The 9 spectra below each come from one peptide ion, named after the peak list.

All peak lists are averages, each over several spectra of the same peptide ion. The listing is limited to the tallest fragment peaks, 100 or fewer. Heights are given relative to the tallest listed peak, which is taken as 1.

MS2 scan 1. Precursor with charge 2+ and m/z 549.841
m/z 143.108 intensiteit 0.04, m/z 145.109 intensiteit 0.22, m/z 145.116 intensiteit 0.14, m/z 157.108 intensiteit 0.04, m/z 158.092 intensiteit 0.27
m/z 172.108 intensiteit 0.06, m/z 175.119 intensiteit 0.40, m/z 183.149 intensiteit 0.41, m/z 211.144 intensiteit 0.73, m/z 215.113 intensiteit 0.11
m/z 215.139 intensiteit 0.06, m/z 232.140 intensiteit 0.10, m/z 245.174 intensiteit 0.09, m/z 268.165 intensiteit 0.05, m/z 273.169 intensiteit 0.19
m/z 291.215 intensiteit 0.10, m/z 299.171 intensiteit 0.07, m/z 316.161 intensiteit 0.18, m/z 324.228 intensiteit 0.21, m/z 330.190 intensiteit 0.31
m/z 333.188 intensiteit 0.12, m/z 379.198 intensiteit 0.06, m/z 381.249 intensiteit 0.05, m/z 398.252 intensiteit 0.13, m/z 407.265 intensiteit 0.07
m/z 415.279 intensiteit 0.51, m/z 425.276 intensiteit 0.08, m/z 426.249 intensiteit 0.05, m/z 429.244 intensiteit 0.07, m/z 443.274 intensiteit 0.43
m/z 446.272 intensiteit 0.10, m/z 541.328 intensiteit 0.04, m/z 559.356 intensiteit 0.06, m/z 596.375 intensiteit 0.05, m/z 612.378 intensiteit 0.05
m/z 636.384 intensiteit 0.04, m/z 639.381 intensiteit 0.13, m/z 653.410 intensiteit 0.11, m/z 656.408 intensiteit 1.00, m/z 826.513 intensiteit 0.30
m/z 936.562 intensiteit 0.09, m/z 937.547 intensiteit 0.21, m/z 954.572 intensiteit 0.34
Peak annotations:
y1 175.119
y2 232.140
y3 333.188
y4 446.272
y5 559.356
y6 656.408
y8 826.513
b1 273.169
b2 330.190
b3 443.274
b5 653.410
y1-18 157.108
y1-17 158.092
y2-17 215.113
y3-17 316.161
y4-17 429.244
y6-17 639.381
b3-17 426.249
b5-17 636.384
a1 245.174
a3 415.279
p-17(2+) 541.328
int(IP-28) 183.149
int(IP) 211.144
int(IT) 215.139
int(GIP) 268.165
int(IPL) 324.228
int(GIPL) 381.249
int(PLIT) 425.276
tag ion 145.109
Top candidate: (itraq4)-QGIPLITGR, probability 99%
Modifications: an iTRAQ 4-plex tag on the N-terminus; Intensity explained: 82%; Backbone bonds with an ion: 8 of 8

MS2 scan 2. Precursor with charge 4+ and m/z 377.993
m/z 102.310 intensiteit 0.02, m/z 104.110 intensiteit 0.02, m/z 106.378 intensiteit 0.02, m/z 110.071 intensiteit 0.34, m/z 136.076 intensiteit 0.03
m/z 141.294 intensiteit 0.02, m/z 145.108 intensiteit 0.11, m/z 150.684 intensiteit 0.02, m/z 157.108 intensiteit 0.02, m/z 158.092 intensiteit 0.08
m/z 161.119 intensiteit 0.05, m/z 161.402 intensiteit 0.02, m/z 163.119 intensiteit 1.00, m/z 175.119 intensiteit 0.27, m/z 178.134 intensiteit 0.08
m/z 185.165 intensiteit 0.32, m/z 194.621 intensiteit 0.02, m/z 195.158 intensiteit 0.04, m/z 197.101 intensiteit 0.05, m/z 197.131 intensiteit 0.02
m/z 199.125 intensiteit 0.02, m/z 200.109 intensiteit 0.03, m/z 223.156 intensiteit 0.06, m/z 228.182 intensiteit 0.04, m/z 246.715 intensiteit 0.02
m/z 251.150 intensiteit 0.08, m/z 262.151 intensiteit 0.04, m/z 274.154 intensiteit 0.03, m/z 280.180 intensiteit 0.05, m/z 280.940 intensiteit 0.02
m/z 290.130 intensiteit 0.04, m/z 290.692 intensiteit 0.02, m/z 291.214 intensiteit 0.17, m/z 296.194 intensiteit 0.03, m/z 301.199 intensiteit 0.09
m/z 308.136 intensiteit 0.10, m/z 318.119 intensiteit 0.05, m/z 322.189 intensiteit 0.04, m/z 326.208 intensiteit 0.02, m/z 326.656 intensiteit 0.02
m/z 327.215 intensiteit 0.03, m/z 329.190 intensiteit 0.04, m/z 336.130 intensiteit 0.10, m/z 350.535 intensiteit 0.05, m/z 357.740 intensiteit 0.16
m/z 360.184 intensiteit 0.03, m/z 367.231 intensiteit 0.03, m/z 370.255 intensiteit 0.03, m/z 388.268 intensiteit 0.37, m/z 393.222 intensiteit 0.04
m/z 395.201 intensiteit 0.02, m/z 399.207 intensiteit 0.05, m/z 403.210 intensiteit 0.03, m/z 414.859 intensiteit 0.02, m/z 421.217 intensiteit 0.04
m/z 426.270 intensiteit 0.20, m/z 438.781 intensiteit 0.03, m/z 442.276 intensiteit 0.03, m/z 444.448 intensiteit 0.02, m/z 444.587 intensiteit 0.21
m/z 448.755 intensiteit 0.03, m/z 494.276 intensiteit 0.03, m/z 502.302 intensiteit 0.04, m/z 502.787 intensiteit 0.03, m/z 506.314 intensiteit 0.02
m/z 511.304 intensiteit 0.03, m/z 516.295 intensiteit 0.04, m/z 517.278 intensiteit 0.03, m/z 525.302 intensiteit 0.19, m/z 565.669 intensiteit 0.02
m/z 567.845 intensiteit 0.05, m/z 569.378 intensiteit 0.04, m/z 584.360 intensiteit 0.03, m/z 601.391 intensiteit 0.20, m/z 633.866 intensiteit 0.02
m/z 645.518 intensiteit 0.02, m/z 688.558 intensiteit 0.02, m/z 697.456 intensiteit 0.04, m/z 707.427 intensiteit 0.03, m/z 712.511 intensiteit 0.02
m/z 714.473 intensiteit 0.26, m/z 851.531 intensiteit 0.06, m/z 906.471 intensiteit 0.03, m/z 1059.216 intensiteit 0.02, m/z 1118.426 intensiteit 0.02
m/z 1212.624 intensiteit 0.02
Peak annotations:
y1 291.214
y2 388.268
y4 601.391
y4(2+) 301.199
y5 714.473
y5(2+) 357.740
y6 851.531
y6(2+) 426.270
y2-18 370.255
y4-17 584.360
y8-18(2+) 511.304
y9-18(2+) 567.845
int(LGR) 327.215
immonium H 110.071
tag ion 145.108
Top candidate: (itraq4)-VILSTHLGRPK(itraq4), probability 99%
Modifications: an iTRAQ 4-plex tag on the N-terminus and an iTRAQ 4-plex tag on K11; Intensity explained: 33%; Backbone bonds with an ion: 5 of 10

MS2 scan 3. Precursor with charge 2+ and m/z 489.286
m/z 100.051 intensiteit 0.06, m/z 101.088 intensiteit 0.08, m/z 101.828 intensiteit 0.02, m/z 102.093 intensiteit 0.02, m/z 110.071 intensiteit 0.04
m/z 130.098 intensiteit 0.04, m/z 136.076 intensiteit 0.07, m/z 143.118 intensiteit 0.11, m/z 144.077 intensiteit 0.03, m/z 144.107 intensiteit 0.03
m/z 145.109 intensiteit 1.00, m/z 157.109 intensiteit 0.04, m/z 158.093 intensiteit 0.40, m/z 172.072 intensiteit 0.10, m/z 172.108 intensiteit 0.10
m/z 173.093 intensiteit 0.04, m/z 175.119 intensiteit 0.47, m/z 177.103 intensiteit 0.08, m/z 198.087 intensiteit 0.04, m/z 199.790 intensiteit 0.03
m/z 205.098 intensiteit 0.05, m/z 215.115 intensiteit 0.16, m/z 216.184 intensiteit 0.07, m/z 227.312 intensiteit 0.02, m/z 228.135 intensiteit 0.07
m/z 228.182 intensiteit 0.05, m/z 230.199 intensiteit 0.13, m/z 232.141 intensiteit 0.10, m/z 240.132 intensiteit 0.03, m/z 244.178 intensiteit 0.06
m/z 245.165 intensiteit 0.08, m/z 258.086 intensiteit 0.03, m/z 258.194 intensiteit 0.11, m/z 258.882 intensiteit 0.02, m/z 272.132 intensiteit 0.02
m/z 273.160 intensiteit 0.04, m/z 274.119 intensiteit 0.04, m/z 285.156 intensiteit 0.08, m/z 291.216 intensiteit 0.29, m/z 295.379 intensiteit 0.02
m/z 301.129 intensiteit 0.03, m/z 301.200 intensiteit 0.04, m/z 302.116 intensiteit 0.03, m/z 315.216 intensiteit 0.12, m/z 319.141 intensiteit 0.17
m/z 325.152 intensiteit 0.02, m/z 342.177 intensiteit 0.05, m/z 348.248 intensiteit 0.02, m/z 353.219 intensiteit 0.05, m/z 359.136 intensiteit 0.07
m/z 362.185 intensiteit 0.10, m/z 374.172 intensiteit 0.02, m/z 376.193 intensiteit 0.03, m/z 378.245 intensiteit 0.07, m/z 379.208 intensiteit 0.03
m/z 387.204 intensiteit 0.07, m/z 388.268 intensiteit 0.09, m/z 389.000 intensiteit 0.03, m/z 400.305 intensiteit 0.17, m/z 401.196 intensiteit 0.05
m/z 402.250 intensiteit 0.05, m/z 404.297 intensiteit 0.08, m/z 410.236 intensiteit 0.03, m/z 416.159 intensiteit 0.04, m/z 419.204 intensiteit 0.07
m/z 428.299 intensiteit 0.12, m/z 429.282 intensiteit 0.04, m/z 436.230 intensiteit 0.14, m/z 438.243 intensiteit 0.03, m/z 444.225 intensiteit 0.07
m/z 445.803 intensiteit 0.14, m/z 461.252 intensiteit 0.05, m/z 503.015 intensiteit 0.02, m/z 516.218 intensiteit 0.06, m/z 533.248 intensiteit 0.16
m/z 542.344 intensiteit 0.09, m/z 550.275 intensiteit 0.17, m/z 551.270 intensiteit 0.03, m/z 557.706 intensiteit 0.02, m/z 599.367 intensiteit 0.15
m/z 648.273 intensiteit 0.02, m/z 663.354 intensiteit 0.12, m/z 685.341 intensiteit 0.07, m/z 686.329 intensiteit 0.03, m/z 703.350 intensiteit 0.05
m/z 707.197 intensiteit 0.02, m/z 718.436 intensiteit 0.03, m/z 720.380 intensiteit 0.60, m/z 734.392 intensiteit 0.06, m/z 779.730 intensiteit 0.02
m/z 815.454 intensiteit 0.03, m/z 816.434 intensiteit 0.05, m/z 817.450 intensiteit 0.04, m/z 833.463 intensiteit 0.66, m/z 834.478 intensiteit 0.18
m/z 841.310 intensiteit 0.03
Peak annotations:
y1 175.119
y2 232.141
y3 379.208
y4 436.230
y5 550.275
y6 663.354
y7 720.380
b1 258.194
b2 315.216
b3 428.299
b4 542.344
b5 599.367
y1-18 157.109
y1-17 158.093
y2-17 215.115
y3-17 362.185
y4-17 419.204
y5-17 533.248
y7-17 703.350
a1 230.199
a3 400.305
int(GIN) 285.156
int(NGF) 319.141
int(GING) 342.177
tag ion 145.109
y5+i 551.270
Top candidate: (itraq4)-IGINGFGR, probability 95%
Modifications: an iTRAQ 4-plex tag on the N-terminus; Intensity explained: 53%; Backbone bonds with an ion: 7 of 7

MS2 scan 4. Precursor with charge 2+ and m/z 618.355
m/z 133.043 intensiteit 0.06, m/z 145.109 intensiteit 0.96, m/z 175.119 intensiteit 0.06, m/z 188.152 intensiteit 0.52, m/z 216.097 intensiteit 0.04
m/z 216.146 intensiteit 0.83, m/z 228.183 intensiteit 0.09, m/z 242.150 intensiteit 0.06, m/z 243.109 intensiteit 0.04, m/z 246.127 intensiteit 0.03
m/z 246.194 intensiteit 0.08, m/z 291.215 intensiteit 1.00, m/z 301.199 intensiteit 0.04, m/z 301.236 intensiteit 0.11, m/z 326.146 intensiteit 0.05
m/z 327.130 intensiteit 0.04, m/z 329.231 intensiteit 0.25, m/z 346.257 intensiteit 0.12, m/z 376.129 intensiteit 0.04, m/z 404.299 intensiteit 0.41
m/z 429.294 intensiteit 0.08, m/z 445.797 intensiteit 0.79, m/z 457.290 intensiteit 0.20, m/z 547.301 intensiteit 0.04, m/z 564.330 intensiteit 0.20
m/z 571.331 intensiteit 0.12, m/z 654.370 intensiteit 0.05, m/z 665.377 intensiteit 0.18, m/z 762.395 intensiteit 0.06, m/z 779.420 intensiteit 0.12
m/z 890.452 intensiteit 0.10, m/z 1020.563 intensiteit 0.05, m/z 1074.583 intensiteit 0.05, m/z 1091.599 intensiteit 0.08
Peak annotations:
y1 291.215
y2 404.299
y3 564.330
y4 665.377
y5 779.420
y7 1020.563
b1 216.146
b2 329.231
b3 457.290
b4 571.331
y3-17 547.301
y5-17 762.395
y6-17 890.452
b5-18 654.370
a1 188.152
a2 301.236
a3 429.294
int(NT) 216.097
int(LQ) 242.150
int(QN) 243.109
int(NTC(cam)) 376.129
immonium C(cam) 133.043
tag ion 145.109
Top candidate: (itraq4)-ALQNTC(cam)LK(itraq4), probability 99%
Modifications: an iTRAQ 4-plex tag on the N-terminus, carbamidomethylation on C6 and an iTRAQ 4-plex tag on K8; Intensity explained: 79%; Backbone bonds with an ion: 7 of 7

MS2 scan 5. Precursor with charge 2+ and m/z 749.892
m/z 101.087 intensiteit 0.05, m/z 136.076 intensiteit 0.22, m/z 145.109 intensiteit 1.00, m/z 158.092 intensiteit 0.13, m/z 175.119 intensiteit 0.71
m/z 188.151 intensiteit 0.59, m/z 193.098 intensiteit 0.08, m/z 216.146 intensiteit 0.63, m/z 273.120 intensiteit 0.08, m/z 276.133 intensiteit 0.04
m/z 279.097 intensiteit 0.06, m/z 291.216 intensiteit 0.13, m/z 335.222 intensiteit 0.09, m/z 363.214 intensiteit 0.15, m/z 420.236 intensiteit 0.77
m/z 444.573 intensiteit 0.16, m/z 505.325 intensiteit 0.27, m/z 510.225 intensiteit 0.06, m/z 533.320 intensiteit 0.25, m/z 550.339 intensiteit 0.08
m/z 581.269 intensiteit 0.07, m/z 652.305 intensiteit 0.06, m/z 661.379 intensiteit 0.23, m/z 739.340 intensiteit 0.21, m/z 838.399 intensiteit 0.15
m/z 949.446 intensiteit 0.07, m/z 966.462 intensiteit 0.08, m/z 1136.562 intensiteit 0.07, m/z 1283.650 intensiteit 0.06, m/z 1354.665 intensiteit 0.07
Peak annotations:
y1 175.119
y4 510.225
y5 581.269
y6 652.305
y7 739.340
y8 838.399
y9 966.462
y11 1136.562
y12 1283.650
b1 216.146
b2 363.214
b3 420.236
b4 533.320
b5 661.379
y1-17 158.092
y2-17 273.120
y9-17 949.446
a1 188.151
a2 335.222
a4 505.325
int(YD) 279.097
immonium Y 136.076
tag ion 145.109
Top candidate: (itraq4)-AFGLQVSAAGYDR, probability 99%
Modifications: an iTRAQ 4-plex tag on the N-terminus; Intensity explained: 91%; Backbone bonds with an ion: 10 of 12

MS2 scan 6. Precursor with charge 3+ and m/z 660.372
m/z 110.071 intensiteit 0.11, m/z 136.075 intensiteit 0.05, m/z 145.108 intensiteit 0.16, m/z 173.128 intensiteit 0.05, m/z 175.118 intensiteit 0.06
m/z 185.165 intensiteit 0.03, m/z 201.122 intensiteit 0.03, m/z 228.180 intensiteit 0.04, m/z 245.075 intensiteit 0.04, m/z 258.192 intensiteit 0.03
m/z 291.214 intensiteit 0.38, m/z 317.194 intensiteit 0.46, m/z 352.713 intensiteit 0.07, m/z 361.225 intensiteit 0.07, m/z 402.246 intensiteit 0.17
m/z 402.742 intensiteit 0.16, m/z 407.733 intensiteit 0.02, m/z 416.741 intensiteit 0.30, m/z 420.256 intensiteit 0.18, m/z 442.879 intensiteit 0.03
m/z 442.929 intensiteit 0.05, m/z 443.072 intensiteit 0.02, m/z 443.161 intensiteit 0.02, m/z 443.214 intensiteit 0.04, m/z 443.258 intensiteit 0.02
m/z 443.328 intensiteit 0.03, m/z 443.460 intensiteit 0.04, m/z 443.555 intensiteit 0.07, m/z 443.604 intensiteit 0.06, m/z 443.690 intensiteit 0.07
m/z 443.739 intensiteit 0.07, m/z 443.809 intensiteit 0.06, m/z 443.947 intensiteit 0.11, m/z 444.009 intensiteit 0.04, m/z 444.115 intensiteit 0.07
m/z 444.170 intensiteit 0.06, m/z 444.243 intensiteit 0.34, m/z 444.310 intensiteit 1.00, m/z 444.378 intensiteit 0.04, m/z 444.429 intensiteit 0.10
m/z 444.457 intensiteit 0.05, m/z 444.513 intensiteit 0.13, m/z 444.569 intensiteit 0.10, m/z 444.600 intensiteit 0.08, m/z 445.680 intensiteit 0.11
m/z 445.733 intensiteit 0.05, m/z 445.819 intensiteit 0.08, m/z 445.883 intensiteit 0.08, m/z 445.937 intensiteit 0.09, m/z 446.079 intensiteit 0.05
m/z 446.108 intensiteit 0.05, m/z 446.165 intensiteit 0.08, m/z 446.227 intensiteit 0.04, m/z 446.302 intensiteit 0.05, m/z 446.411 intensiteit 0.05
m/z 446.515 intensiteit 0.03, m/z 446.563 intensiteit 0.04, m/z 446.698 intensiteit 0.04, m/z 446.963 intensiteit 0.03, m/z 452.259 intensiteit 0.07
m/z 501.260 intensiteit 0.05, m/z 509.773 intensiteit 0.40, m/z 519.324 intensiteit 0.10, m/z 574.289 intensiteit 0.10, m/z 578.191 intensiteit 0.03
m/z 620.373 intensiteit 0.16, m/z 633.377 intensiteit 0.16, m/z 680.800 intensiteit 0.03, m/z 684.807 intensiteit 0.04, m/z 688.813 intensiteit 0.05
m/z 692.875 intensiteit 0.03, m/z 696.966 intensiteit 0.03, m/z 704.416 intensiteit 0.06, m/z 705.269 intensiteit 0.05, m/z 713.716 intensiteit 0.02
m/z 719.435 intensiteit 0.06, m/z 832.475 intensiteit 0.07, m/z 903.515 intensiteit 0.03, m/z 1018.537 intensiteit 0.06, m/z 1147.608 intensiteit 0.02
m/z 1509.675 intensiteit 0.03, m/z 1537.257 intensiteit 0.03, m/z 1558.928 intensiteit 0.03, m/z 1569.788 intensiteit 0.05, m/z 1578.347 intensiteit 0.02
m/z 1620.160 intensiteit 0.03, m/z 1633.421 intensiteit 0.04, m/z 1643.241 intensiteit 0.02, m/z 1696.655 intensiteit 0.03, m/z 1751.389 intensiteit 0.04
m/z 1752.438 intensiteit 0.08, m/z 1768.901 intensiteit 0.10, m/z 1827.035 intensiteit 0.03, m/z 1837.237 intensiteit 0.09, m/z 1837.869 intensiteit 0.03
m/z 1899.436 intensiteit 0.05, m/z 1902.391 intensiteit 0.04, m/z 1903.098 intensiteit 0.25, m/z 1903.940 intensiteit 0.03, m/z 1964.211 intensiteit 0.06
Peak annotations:
y1 291.214
y2 420.256
y3 519.324
y4 620.373
y5 719.435
b3 633.377
b3(2+) 317.194
b4 704.416
b4(2+) 352.713
b5 832.475
b5(2+) 416.741
b6 903.515
b6(2+) 452.259
b7 1018.537
b7(2+) 509.773
b8(2+) 574.289
y2-18 402.246
b5-18(2+) 407.733
b6-18(2+) 443.258
b7-17(2+) 501.260
int(QADE) 444.170
tag ion 145.108
Top candidate: (itraq4)-K(itraq4)TDAQADEIVTVEK(itraq4), probability 99%
Modifications: an iTRAQ 4-plex tag on the N-terminus, an iTRAQ 4-plex tag on K1 and an iTRAQ 4-plex tag on K14; Intensity explained: 36%; Backbone bonds with an ion: 11 of 13

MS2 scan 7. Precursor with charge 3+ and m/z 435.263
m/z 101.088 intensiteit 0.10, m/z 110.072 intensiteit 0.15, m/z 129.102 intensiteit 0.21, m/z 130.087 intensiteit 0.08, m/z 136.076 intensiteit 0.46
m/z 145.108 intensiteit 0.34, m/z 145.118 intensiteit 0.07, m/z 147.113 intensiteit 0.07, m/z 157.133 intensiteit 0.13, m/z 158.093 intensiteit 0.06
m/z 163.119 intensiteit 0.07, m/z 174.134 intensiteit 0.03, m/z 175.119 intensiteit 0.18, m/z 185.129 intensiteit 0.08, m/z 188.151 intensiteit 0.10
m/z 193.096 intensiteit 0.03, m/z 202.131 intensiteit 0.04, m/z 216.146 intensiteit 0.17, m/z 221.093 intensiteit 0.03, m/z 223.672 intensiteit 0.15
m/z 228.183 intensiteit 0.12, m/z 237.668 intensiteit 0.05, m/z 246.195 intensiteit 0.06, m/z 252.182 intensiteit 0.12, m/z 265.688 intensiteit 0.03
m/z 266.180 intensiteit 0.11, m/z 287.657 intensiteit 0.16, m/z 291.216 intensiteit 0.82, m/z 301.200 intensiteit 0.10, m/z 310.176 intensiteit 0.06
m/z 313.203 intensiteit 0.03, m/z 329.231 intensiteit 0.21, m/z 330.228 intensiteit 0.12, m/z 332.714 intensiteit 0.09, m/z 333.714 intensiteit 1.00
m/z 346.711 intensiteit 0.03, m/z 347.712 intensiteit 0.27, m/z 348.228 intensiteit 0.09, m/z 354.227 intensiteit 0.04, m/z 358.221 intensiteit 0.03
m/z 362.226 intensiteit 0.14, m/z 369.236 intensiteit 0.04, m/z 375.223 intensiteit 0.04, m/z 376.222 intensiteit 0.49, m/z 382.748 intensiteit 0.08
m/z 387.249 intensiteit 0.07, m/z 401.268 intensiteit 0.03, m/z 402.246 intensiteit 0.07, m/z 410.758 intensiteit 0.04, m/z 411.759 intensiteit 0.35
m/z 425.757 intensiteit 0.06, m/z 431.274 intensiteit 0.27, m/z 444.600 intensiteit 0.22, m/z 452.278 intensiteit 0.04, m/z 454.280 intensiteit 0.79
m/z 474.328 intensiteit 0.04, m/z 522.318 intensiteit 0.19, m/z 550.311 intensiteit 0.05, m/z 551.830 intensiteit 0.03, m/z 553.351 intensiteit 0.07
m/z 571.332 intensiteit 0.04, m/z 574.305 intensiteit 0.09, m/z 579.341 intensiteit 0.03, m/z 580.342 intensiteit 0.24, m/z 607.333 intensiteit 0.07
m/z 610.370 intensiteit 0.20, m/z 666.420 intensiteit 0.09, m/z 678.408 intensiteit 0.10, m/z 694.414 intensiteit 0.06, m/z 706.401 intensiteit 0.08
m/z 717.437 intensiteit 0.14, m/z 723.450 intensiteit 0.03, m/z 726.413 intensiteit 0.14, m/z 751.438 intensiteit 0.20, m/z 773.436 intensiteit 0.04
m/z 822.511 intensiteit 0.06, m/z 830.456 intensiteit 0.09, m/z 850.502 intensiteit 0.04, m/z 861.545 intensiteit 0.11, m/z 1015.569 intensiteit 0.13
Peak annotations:
y1 291.216
y2 454.280
y3 553.351
y4 610.370
y5 773.436
y6 830.456
y7(2+) 551.830
b1 202.131
b2 474.328
b2(2+) 237.668
b3(2+) 266.180
b4 694.414
b4(2+) 347.712
b5 751.438
b5(2+) 376.222
b6 850.502
b6(2+) 425.757
a1 174.134
a4 666.420
a5 723.450
a6 822.511
int(K(itraq4)GYG) 550.311
immonium Y 136.076
tag ion 145.108
Top candidate: (itraq4)-GK(itraq4)GYGVYK(itraq4), probability 99%
Modifications: an iTRAQ 4-plex tag on the N-terminus, an iTRAQ 4-plex tag on K2 and an iTRAQ 4-plex tag on K8; Intensity explained: 40%; Backbone bonds with an ion: 7 of 7

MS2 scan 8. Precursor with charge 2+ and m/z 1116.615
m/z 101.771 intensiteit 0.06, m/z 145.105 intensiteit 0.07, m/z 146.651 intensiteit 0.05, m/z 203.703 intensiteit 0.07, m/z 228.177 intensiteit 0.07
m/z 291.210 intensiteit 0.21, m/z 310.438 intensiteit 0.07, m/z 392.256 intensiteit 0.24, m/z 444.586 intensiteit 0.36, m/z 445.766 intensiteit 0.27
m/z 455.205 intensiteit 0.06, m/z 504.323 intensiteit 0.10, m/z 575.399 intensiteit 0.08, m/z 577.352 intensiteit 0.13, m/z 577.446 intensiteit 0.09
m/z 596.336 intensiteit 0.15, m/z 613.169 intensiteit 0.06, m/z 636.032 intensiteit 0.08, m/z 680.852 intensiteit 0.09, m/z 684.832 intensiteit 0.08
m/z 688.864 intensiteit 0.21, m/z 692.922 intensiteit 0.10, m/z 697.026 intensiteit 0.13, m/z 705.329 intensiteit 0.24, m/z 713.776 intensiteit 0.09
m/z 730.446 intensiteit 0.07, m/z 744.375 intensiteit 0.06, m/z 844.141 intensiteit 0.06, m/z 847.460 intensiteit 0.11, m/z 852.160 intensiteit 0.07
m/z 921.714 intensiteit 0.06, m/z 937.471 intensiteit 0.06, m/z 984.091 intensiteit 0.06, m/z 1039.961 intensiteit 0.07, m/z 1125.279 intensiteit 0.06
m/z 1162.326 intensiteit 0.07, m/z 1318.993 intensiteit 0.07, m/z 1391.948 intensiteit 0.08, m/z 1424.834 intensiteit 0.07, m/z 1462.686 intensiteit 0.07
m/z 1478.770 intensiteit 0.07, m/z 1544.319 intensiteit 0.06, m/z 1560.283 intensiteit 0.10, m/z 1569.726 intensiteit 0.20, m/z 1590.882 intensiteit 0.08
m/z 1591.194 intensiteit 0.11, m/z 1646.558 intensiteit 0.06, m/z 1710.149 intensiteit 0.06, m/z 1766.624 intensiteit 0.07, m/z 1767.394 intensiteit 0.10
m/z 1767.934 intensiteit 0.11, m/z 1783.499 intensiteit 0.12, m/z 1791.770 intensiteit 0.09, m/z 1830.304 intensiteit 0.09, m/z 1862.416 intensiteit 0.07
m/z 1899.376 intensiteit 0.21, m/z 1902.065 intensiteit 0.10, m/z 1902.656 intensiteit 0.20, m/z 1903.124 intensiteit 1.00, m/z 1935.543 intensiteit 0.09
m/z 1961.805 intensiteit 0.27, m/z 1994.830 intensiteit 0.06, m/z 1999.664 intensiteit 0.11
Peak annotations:
y1 291.210
y2 392.256
y4 596.336
b2 504.323
b5 847.460
a3 575.399
tag ion 145.105
Top candidate: (itraq4)-SK(itraq4)VEDGIFGTSGGIGFTK(itraq4), probability 90%
Modifications: an iTRAQ 4-plex tag on the N-terminus, an iTRAQ 4-plex tag on K2 and an iTRAQ 4-plex tag on K18; Intensity explained: 13%; Backbone bonds with an ion: 5 of 17

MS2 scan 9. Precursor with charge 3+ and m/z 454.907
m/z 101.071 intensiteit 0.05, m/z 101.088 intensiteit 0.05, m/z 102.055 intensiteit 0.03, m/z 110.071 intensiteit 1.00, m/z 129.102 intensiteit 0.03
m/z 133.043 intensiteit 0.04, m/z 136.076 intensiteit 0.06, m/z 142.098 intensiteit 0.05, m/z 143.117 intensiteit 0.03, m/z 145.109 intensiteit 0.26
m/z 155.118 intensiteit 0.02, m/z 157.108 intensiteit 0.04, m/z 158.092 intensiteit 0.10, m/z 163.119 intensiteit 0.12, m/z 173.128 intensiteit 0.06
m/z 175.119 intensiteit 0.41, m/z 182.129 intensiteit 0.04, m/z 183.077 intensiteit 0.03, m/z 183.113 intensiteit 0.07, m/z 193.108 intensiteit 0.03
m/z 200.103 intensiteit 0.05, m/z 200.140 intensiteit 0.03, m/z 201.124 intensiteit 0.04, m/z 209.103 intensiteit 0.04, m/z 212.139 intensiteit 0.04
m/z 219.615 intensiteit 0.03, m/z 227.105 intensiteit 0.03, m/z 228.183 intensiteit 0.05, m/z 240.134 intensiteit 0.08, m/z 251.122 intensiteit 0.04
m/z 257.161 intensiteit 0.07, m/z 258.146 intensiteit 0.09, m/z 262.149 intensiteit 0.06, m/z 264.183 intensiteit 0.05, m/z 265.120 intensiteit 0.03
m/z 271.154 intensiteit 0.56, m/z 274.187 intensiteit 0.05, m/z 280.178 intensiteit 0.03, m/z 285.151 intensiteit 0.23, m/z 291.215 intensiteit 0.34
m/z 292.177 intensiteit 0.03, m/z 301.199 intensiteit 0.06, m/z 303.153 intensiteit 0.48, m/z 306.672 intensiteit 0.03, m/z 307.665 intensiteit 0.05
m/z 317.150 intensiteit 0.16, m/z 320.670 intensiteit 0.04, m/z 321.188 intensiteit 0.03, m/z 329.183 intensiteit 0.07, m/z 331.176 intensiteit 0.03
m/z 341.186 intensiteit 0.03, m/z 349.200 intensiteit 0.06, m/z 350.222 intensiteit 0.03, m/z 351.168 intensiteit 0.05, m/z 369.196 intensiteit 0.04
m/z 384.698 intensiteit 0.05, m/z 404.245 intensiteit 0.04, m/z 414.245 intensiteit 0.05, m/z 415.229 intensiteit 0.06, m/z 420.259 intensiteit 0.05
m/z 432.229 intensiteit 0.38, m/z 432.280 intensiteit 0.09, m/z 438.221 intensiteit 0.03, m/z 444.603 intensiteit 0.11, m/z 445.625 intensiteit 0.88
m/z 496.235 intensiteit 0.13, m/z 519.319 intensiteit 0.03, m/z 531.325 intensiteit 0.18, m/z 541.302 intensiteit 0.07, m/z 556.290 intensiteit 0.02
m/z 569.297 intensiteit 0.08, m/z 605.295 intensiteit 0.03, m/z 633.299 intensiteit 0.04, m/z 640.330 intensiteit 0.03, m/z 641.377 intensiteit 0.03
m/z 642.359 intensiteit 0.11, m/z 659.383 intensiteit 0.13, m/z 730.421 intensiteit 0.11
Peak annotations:
y1 175.119
y2 274.187
y5 531.325
y6 659.383
y7 730.421
b1 292.177
b2 349.200
b3 496.235
b4 633.299
b4(2+) 317.150
y1-18 157.108
y1-17 158.092
y2-17 257.161
y4-18 414.245
y4-17 415.229
y6-18 641.377
y6-17 642.359
y6-18(2+) 321.188
b3-64 432.229
b4-64 569.297
b5-64 640.330
a1 264.183
a4 605.295
int(VGT-18) 240.134
int(VGT) 258.146
int(QVG) 285.151
immonium Q 101.071
immonium H 110.071
tag ion 145.109
Top candidate: (itraq4)-FGM(ox)HAQVGTVR, probability 99%
Modifications: an iTRAQ 4-plex tag on the N-terminus and oxidation on M3; Intensity explained: 49%; Backbone bonds with an ion: 8 of 10

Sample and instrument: The sample was prepared from Arabidopsis thaliana. Precursors were fragmented using HCD.